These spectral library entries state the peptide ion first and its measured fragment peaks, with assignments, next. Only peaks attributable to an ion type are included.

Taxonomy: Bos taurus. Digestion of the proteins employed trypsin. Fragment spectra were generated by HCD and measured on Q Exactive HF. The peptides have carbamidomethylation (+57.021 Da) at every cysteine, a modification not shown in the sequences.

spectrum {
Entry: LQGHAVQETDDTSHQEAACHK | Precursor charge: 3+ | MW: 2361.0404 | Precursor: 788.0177
#Peak m/z,I,annotation
110.0713,100,Imm-H
147.1127,16,y1
167.0924,24,int GH-CO
195.0878,34,int GH
242.1500,27,b2
266.1258,36,int HQ
266.1625,19,y2-H2O
284.1717,32,y2
299.1705,14,b3
365.1922,13,int GHAV
408.2346,22,a4
436.2296,29,b4
444.1996,18,y3
479.2715,19,a5
490.7203,23,y8²⁺
507.2654,42,b5
515.2373,17,y4
534.2371,11,y9²⁺
584.7607,17,y10²⁺
586.2745,24,y5
606.3378,29,b6
642.2730,11,y11²⁺
688.6337,20,y18³⁺
697.2982,13,y6-H2O
707.6389,21,y19³⁺
715.3156,32,y6
734.3957,13,b7
750.3150,19,y13²⁺
782.0182,12,precursor-H2O³⁺
782.3517,26,precursor-NH3³⁺
814.8312,11,y14²⁺
825.3676,14,y7-H2O
826.3528,23,y7-NH3
843.3753,34,y7
863.4351,10,b8
870.3542,27,y15-NH3²⁺
878.8610,17,y15²⁺
888.8865,13,b16²⁺
919.3912,11,y16-H2O²⁺
924.4045,11,b17²⁺
928.3956,33,y16²⁺
959.9216,14,b18²⁺
963.9166,32,y17²⁺
980.4334,21,y8
1032.4473,13,y18²⁺
1039.9379,11,b19²⁺
1060.9613,30,y19²⁺
1067.4581,17,y9
1168.5190,11,y10
1194.5338,13,b11
1364.5912,11,b13-H2O
1499.6158,12,y13
}
Confidence: near certain